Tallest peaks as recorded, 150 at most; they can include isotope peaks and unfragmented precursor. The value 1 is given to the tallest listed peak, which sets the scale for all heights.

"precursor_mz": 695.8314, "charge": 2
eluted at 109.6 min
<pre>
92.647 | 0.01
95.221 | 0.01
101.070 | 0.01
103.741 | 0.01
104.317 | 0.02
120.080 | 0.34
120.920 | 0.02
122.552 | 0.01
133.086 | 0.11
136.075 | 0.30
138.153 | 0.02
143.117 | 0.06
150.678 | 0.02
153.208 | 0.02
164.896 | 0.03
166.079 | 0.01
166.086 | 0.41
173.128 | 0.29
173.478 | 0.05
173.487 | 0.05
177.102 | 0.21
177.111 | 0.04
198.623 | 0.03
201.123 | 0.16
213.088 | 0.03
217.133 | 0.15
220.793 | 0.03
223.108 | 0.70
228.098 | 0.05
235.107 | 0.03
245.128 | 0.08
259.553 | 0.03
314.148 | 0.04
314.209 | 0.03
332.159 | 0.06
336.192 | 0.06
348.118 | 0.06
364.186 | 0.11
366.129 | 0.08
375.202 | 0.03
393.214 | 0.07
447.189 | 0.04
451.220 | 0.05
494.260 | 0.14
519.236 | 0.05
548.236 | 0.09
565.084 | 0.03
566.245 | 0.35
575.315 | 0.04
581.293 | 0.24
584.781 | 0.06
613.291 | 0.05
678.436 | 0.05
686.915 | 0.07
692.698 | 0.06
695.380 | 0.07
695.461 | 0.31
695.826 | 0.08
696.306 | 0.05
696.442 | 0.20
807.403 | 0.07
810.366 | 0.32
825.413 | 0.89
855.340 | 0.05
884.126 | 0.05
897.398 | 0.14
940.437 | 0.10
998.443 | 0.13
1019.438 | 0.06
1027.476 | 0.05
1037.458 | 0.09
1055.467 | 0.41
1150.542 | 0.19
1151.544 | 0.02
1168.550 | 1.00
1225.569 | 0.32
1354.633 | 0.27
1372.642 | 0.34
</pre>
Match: SLYSDPFSTGIGF, 99%
Chemical formula: C65H91N13O21
Calculated mass: 1389.6452 Da
Precursor error: +2.2 ppm
Bonds covered: 10 of 12
Species: Homo sapiens
Measured neutral mass: 1389.648 Da
Stretches of unproven order: S1-L2, P6-F7
Annotated peaks: Imm-F 120.080; Imm-Y 136.075; y1 166.086; a2 173.128; b2 201.123; internal DP 213.088; internal PF-CO 217.133; y2 223.108; internal FS 235.107; internal PF 245.128; internal PFS-H2O 314.148; internal PFS 332.159; y3 336.192; internal YSD-H2O 348.118; b3 364.186; internal YSD 366.129; y4-H2O 375.202; y4 393.214; internal SDPF 447.189; b4 451.220; y5 494.260; b5-H2O 548.236; b5 566.245; y6 581.293; precursor++ 695.826; y8-H2O 807.403; b7 810.366; y8 825.413; b8 897.398; y9 940.437; b9 998.443; y10 1027.476; b10-H2O 1037.458; b10 1055.467; b11-H2O 1150.542; b11-H2O isotope 1151.544; b11 1168.550; b12 1225.569

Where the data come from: The sample analysed here came from Homo sapiens. Sample details: run type: fraction series; strain: SK-N-MC expressing HLA-A*02:01; material: cells; health: Ewing sarcoma; treatment: untreated; extract: HLA class I peptides (bb7.2 immunoprecipitation); fraction: 8. Note that the peptides were measured with no protease digestion. The data come from Orbitrap Fusion.